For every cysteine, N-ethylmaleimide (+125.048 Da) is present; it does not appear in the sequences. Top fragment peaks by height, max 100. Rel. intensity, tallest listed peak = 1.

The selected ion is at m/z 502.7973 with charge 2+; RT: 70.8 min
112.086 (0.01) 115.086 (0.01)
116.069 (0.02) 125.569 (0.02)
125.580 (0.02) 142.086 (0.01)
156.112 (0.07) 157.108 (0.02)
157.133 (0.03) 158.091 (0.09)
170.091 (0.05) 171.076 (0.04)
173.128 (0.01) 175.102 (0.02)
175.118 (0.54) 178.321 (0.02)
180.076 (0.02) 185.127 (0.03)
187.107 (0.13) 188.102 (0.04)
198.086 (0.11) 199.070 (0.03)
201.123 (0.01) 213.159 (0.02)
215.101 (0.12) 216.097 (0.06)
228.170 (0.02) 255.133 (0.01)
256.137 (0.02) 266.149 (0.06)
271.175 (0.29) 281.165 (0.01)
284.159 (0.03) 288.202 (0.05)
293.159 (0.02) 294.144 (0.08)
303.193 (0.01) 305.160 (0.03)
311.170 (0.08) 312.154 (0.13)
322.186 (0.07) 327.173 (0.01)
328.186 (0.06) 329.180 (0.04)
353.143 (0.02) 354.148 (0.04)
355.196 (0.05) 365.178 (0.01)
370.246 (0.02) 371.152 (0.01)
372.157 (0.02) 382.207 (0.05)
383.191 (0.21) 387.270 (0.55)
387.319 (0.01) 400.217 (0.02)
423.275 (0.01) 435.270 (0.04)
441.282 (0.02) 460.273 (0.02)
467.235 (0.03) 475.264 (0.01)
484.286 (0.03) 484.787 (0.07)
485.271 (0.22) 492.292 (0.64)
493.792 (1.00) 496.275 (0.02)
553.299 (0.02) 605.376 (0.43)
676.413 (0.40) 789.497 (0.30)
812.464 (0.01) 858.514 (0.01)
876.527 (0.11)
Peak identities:
112.086: imm R-NH3
157.108: y1-H2O+
157.133: int LA-CO
158.091: y1-NH3+
173.128: int SL-CO
175.118: y1+
185.127: int LA
188.102: a2+
198.086: b2-H2O+
199.070: b2-NH3+
201.123: int SL
216.097: b2+
303.193: y5++
305.160: y2-NH3+
311.170: b3-H2O+
312.154: b3-NH3+
322.186: y2+
329.180: b3+
382.207: b4-H2O+
383.191: b4-NH3+
400.217: b4+
435.270: y3+
475.264: y4-NH3+
492.292: y4+
493.792: prec-H2O++
496.275: b5-NH3+
553.299: b6-NH3+
605.376: y5+
676.413: y6+
789.497: y7+
812.464: b8-H2O+
858.514: y8-H2O+
876.527: y8+
Proposed sequence: QSLALGLFR
Posterior probability: 99%
Chemical formula: C46H77N13O12
Calculated mass: 1003.5815 Da
Matched intensity: 66%
Bonds covered: 8 of 8
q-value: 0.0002
Observed mass: 1003.580 Da
Order taken from the database: none

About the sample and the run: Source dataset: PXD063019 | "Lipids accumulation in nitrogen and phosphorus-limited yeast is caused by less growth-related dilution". Species listed for the study: Yarrowia lipolytica and Rhodotorula toruloides. Recorded for this sample: strain: IFO0880; material: cells; method: label-free data-dependent acquisition, Orbitrap Fusion Lumos. Proteolysis: trypsin. Fragmentation = HCD.